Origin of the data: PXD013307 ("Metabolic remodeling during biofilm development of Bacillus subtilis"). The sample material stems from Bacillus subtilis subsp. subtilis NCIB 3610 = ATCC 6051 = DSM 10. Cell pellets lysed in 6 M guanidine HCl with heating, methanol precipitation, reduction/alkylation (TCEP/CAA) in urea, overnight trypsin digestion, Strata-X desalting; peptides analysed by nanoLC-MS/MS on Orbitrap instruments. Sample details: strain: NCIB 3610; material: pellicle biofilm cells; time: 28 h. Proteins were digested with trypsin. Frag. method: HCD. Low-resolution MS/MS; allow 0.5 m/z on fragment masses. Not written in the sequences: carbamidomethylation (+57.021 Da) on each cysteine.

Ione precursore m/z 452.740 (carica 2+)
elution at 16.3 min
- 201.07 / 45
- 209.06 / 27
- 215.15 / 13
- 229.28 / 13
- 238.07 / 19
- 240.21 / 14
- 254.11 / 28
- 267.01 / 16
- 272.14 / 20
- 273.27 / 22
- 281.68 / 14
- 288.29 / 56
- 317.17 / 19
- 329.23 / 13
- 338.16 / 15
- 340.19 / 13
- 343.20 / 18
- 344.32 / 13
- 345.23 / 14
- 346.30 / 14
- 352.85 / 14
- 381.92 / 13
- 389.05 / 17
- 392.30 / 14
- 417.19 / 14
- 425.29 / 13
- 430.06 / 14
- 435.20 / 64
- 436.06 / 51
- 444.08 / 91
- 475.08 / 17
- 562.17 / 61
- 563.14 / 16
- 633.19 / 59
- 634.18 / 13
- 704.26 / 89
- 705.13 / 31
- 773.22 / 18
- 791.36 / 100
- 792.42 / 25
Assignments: 475.08 y4+, 238.07 y4++, 562.17 y5+ +S, 281.68 y5++, 633.19 y6+ +A, 317.17 y6++, 704.26 y7+ +A, 352.85 y7++, 791.36 y8+ +S, 201.07 b2+ +LS, 272.14 b3+ +A, 343.20 b4+ +A, 430.06 b5+ +S, 254.11 b3-H2O+, 444.08 p-H2O++, 563.14 y5+ isotope, 634.18 y6+ isotope, 705.13 y7+ isotope, 792.42 y8+ isotope
Plausible peptides:
* LSAASEQAK	0.99
Molecular formula: C37H65N11O15 | Calculated mass: 903.4662 Da | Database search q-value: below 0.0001 | Precursor neutral mass: 903.465 Da